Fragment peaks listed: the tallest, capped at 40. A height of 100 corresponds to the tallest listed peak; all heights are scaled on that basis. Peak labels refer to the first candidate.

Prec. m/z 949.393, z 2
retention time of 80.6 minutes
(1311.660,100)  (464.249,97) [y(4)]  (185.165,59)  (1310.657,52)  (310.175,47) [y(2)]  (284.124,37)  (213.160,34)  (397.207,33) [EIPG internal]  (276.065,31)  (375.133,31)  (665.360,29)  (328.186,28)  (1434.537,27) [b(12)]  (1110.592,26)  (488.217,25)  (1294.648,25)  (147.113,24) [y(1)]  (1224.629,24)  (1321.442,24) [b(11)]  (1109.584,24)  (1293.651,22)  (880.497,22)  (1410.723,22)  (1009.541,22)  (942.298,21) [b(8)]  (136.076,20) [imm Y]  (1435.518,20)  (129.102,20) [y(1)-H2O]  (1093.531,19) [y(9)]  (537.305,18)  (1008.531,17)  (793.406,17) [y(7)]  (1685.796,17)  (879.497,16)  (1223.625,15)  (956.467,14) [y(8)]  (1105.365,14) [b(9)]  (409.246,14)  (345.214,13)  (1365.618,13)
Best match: C[Pyro-carbamidomethyl]ESGEC[Carbamidomethyl]VHYSEIPGYK [0.35]
Measured neutral mass: 1896.771 Da

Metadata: Proteins were subjected to digestion with trypsin. Dissociation method: HCD.